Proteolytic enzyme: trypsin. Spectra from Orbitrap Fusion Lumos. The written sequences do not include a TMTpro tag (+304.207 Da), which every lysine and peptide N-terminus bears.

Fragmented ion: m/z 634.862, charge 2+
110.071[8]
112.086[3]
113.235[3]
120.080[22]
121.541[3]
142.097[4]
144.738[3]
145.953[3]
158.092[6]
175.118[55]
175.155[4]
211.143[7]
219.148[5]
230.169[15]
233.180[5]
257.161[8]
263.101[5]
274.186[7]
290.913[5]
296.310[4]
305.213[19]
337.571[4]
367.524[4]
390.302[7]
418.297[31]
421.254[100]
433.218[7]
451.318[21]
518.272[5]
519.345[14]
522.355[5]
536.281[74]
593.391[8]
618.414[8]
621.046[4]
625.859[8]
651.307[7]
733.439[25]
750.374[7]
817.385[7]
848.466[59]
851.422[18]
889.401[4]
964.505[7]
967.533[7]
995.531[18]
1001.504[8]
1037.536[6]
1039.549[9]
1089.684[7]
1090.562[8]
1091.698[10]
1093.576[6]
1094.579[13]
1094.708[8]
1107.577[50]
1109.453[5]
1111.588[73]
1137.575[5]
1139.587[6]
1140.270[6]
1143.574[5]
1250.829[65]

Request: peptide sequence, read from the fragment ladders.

Neutral precursor mass: 1267.709 Da, from m/z 634.862 at charge 2+.

Reading from the C-terminal end, the y series starts at water plus a proton (19.018):
y1 175.118: +156.100 = R
y2 274.186: +99.068 = V
y3 421.254: +147.068 = F
y4 536.281: +115.027 = D
y5 651.307: +115.026 = a mass that would fit D
y6 750.374: +99.067 = V
y7 851.422: +101.048 = T
Final y -> MH+: 417.29 = L/I with the terminal +304.21

The b ions, taken from the N-terminus, build up from a proton (1.007):
b1 418.297: +417.290 = L/I with the terminal +304.21
b2 519.345: +101.048 = T
b3 618.414: +99.069 = V
b4 733.439: +115.025 = a mass that would fit D
b5 848.466: +115.027 = D
b6 995.531: +147.065 = F
Last b -> MH+ - H2O (whole peptide): 255.18 = a gap, perhaps R + V

These steps get as far as LTV[115.025]DFVR, leaving the gaps open. I and L are not distinguished.

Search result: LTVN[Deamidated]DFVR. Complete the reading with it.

N[Deamidated] accounts for the 115.025 gap (calc. 115.027).
Total: 1267.710 Da calculated, 1267.709 Da from the precursor.

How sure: confident, 99%
Fragment annotation: 421.254 -> y3 | 536.281 -> y4 | 848.466 -> b5 | 175.118 -> y1 | 418.297 -> b1 | 733.439 -> b4 | 120.080 -> F immonium | 305.213 -> cleaved tag | 995.531 -> b6 | 851.422 -> y7 | 519.345 -> b2 | 257.161 -> y2-NH3 | 625.859 -> p-H2O²⁺ | 618.414 -> b3 | 750.374 -> y6 | 390.302 -> a1 | 274.186 -> y2 | 651.307 -> y5 | 967.533 -> a6 | 158.092 -> y1-NH3 | 263.101 -> DF internal | 518.272 -> y4-H2O | 112.086 -> R-NH3 immonium